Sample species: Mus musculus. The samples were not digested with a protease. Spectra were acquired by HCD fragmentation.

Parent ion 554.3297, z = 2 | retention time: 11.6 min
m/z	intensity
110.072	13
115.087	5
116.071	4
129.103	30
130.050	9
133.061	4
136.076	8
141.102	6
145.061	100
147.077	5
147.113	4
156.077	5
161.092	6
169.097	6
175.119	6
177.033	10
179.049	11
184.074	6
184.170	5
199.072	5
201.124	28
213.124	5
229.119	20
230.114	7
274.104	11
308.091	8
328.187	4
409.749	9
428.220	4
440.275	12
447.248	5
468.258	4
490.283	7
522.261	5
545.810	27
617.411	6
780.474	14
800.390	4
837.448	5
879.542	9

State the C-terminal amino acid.
Lysine (K).

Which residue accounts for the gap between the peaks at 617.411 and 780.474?
The separation is 163.063, consistent with tyrosine (Y) at residue mass 163.063.

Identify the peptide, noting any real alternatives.
- DIVYKRVSK: 98%

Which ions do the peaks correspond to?
147.113: y1
617.411: y5
780.474: y6
879.542: y7
440.275: y7++
229.119: b2
328.187: b3
129.103: y1-H2O
201.124: a2
136.076: imm. Y